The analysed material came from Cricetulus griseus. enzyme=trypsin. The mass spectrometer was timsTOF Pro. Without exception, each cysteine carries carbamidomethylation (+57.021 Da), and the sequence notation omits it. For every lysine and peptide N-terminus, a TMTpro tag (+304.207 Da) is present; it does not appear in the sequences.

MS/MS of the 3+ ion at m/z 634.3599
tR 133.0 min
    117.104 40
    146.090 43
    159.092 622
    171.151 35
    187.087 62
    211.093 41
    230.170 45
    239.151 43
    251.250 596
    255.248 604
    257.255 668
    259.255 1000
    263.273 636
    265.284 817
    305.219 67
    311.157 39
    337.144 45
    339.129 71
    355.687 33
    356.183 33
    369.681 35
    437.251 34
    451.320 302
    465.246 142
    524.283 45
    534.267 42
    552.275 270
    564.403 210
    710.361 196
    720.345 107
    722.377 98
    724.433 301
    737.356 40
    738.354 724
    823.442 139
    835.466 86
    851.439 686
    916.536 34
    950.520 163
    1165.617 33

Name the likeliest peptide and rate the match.
* CSWLVVQCLK (99%)

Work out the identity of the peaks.
159.092 immonium W; 437.251 a1; 451.320 y1; 465.246 b1; 524.283 a2; 534.267 b2-18; 552.275 b2; 564.403 y2; 710.361 a3; 720.345 b3-18; 724.433 y3; 738.354 b3; 823.442 a4; 835.466 y4-17; 851.439 b4

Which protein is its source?
Farnesyl pyrophosphate synthase (Fdps, A0A9J7HAE3), residues 334 to 343.